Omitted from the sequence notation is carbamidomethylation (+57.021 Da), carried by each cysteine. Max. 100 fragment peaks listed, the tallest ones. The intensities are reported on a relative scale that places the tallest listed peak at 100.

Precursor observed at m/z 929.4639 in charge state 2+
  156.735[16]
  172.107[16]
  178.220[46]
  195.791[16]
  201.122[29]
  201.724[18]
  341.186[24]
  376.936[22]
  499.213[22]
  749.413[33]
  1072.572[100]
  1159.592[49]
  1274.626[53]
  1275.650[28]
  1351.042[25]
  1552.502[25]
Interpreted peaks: 749.41: y7 | 1159.59: y11 | 1274.63: y12 +D | 201.12: b2 +SI
Proposed peptide: SITGPGADSPPEGVFAVEK - 90%
Calculated mass: 1856.9156 Da
Mass error: -1.3 ppm
Matched intensity: 31%
Backbone bonds with an ion: 4 of 18
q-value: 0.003
Protein: Cadherin-3 (CDH3, P22223)
Residues: 144-162
Protein's organism: Homo sapiens
Order not shown by the fragments: S1-I2, T3-A7, S9-E12, G13-K19

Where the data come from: The sample was prepared from Homo sapiens. Sample details: material: retinal pigment epithelium, organelle-enriched fraction; clinical group: no AMD (Minnesota Grading System stage 1). Cleaved with trypsin. Spectrometer: Orbitrap Fusion Lumos.